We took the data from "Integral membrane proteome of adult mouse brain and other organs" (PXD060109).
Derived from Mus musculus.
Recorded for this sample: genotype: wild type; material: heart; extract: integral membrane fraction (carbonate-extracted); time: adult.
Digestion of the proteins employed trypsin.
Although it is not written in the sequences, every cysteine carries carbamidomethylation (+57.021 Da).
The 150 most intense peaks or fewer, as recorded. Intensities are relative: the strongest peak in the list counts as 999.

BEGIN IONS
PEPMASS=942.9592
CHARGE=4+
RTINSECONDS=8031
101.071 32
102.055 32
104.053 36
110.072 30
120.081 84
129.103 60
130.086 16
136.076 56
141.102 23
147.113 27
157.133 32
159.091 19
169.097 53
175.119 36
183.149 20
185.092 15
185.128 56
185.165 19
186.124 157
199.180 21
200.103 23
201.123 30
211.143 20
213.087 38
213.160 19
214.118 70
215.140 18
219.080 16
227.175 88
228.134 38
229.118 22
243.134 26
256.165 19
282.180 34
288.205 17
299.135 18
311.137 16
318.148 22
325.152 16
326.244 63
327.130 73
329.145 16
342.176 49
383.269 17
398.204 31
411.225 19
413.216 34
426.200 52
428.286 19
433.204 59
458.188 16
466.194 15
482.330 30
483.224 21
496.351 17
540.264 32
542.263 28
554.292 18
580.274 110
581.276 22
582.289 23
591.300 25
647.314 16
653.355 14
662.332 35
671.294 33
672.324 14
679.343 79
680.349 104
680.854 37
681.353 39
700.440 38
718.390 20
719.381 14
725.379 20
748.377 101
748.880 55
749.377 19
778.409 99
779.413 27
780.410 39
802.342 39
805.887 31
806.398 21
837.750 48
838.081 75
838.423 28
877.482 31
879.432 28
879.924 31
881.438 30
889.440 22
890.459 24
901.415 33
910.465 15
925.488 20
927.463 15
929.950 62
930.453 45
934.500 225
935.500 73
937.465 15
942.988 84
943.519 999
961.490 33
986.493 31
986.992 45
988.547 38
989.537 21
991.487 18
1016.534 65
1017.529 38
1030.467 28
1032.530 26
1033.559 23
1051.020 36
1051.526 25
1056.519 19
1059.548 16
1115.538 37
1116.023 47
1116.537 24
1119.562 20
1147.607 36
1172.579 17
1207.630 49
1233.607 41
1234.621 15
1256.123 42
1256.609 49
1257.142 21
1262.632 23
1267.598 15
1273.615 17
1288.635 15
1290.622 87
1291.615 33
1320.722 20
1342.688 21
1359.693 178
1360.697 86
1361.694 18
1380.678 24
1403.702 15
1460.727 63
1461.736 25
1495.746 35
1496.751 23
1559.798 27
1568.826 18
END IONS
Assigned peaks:
| m/z | ion |
|---|---|
| 147.113 | y1 +K |
| 433.204 | y4 +GND |
| 580.274 | y5 +F |
| 679.343 | y6 +V |
| 778.409 | y7 +V |
| 877.482 | y8 +V |
| 934.500 | y9 +G |
| 1033.559 | y10 +V |
| 1147.607 | y11 +N |
| 1262.632 | y12 +D |
| 1359.693 | y13 +P |
| 680.349 | y13 2+ |
| 214.118 | b2 +NV |
| 342.176 | b3 +Q |
| 413.216 | b4 +A |
| 542.263 | b5 +E |
| 671.294 | b6 +E |
| 802.342 | b7 +M |
| 901.415 | b8 +V |
| 1030.467 | b9 +E |
| 129.103 | y1-H2O |
| 130.086 | y1-NH3 |
| 1016.534 | y10-NH3 |
| 1342.688 | y13-NH3 |
| 325.152 | b3-NH3 |
| 186.124 | a2 |
| 256.165 | internal VGV |
| 311.137 | internal QAE-H2O |
| 327.130 | internal PDN |
| 329.145 | internal QAE |
| 426.200 | internal PDNV |
| 458.188 | internal QAEE |
| 483.224 | internal PDNVG |
| 582.289 | internal PDNVGV |
| 101.071 | imm Q |
| 102.055 | imm E |
| 104.053 | imm M |
| 120.081 | imm F |
| 581.276 | y5 isotope |
| 680.854 | y13 2+ isotope |
| 681.353 | y13 2+ 2nd isotope |
| 779.413 | y7 isotope |
| 935.500 | y9 isotope |
| 1017.529 | y10-NH3 isotope |
| 1360.697 | y13 isotope |
| 1361.694 | y13 2nd isotope |
Peptide call: NVQAEEMVEFSSGLKGM[+15.9949]SLNLEPDNVGVVVFGNDK, very high
PTMs: oxidation on M17
Elemental formula: C162H258N42O57S2
Monoisotopic mass: 3767.8022 Da
Intensity explained: 37%
Protein match: ATP synthase F(1) complex subunit alpha, mitochondrial (Atp5f1a, Q03265)
Protein positions: 89-123
Species: Mus musculus